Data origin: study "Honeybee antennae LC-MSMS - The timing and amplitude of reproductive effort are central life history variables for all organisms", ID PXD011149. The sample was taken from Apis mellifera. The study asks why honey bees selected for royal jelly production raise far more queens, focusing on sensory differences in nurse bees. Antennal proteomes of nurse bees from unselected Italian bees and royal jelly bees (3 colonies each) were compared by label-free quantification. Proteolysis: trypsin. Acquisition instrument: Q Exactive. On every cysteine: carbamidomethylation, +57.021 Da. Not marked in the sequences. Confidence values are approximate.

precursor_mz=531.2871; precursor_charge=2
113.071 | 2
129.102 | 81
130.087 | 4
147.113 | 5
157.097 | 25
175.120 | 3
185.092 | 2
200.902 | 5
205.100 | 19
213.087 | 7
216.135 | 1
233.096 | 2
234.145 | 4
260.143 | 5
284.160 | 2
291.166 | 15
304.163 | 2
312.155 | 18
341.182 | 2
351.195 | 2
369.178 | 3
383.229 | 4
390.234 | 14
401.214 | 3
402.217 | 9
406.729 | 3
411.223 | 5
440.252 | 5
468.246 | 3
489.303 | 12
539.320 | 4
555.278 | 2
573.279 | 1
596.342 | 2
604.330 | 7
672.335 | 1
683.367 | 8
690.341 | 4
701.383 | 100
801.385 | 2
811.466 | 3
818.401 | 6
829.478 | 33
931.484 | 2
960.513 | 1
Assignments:
y1-H2O	129.102
y1-NH3	130.087
y1	147.113
int(VG)	157.097
int(PD-CO)	185.092
a2	205.100
int(PD)	213.087
y2-H2O	216.135
b2	233.096
y2	234.145
int(MK)	260.143
y3	291.166
int(PDV)	312.155
int(KPD)	341.182
y7^2	351.195
y4	390.234
y8-NH3^2	406.729
int(PDVV)	411.223
int(KPDV)	440.252
int(PDVVG)	468.246
y5	489.303
int(PDVVGS)	555.278
y6	604.330
b6	672.335
y7-H2O	683.367
y7	701.383
y8-H2O	811.466
y8	829.478
y9	960.513
Plausible peptides: {"TMKPDVVGSK": "very high, 99%"}
Modified residues: none
Elemental formula: C45H80N12O15S
Monoisotopic mass: 1060.5587 Da
Precursor mass error: +0.9 ppm
Explained intensity: 88%
From protein: thioredoxin-dependent peroxiredoxin (LOC409954, A0A7M7G8Z8)
Protein positions: 179-188
Observed mass: 1060.560 Da